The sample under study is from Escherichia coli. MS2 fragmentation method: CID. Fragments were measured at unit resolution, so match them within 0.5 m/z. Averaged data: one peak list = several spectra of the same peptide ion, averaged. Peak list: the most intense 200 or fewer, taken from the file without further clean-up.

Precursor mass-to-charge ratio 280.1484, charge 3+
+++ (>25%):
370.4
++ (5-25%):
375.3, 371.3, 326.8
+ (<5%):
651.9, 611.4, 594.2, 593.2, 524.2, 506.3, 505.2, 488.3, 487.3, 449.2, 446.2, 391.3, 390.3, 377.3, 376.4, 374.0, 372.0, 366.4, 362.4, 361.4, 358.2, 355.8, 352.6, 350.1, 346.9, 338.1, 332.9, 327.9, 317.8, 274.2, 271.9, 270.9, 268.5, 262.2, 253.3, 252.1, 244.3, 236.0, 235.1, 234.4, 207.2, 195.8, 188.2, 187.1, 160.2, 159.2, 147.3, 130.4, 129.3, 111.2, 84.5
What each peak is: 326.8 is y5++; 370.4 is y6++; 187.1 is b2+; 361.4 is y6-H2O++
Suggested sequence: VSFDKDK
How sure: 99%
Matched intensity: 75%
Taxon: Escherichia coli
Order not shown by the fragments: F3-K7